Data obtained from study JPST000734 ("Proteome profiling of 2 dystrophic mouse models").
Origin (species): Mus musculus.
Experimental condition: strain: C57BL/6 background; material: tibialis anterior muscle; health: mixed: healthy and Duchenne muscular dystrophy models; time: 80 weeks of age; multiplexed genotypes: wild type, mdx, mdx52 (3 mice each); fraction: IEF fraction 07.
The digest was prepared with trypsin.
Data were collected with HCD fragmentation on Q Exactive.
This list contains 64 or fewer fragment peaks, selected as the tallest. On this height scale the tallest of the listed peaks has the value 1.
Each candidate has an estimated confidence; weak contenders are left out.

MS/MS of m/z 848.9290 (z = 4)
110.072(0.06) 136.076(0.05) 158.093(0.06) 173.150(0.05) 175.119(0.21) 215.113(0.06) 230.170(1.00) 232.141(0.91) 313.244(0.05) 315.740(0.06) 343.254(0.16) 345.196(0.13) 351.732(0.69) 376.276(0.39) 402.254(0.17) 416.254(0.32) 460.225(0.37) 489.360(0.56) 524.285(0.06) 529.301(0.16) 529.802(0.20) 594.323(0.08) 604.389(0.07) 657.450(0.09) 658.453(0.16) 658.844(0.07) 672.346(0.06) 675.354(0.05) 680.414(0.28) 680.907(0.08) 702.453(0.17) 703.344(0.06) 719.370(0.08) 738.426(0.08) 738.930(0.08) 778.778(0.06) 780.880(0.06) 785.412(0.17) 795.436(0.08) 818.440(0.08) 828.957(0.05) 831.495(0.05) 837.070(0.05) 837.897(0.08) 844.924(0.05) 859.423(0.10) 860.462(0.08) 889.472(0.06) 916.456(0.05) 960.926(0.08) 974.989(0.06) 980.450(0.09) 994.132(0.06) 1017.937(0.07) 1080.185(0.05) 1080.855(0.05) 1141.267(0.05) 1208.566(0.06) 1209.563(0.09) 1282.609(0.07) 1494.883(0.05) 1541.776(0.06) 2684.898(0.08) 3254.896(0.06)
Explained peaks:
y1 +R	175.12
y2 +G	232.14
y7	719.37
y8 +V	818.44
y9 +A	889.47
y11^2+ +LK[TMT6plex]	680.41
y13^2+ +DD	795.44
y16^2+ +DDE	974.99
b2 +[TMT6plex]-K[TMT6plex]D	702.45
b2^2+	351.73
b3 +E	831.50
b3^2+	416.25
b5^2+ +PE	529.30
b10^2+	837.90
y1-17	158.09
y2-17	215.11
tag ion	230.17
b5^2+ 13C	529.80
Candidate: [TMT6plex]-K[TMT6plex]DEPEEEEDDEDDLK[TMT6plex]AVATSLDGR 0.99
Modified residues: a TMT 6/10/11-plex tag on the N-terminus, a TMT 6/10/11-plex tag on K1 and a TMT 6/10/11-plex tag on K15; Formula: C133[13C]12H233N32[15N]3O57; Calculated mass: 3391.6723 Da; Mass error: +4.3 ppm; Intensity explained: 50%; From protein: Serine/threonine-protein kinase WNK2 (Wnk2, Q3UH66); Residues: 170-193; Taxon: Mus musculus